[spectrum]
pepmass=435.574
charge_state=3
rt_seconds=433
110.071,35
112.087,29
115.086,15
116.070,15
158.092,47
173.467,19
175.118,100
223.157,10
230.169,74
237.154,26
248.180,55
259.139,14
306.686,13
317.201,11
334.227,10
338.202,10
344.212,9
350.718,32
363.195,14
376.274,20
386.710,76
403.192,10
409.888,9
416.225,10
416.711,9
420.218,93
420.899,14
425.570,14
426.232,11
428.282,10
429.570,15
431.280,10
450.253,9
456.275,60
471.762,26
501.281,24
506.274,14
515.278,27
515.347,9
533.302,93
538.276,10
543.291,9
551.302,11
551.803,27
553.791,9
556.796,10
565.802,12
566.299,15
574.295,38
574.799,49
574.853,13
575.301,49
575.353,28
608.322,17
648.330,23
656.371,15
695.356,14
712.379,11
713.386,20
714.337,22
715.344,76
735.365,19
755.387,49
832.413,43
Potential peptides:
#1 (+229.16)-SRPSDLGSTR: 99%
Molecular formula: C50[13C]4H94N17[15N]O19 | Explained intensity: 54% | Backbone bonds with an ion: 9 of 9 | Taxon: Chaetomium thermophilum
Marked peaks: y1 = 175.12; y3 = 363.20; y4 = 420.22; y5 = 533.30; y6 = 648.33; y7 = 735.37; y8 = 832.41; y8^2 = 416.71; b1 = 317.20; b2^2 = 237.15; b5^2 = 386.71; b7^2 = 471.76; b8^2 = 515.28; b9^2 = 565.80; y1-17 = 158.09; y2-17 = 259.14; y4-17 = 403.19; b2-17 = 456.28; b5-17 = 755.39; b8-18^2 = 506.27; b9-18^2 = 556.80; precursor-18^3 = 429.57; imm R-17 = 112.09; intact tag = 230.17; b9^2 isotope = 566.30

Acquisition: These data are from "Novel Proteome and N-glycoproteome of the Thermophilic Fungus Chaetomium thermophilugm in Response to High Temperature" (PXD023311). Sample source (organism): Thermochaetoides thermophila. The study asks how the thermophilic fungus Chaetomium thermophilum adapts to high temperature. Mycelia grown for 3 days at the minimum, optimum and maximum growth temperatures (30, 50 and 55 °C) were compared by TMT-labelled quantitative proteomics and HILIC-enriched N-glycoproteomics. Sample details: strain: CGMCC 3.17990; material: mycelium; medium: CCM medium; time: 3 days growth; temperature: 30, 50 and 55 °C mixed in one TMT set; fraction: 7. Digestion: trypsin. Instrument: Q Exactive Plus (fragmentation by HCD).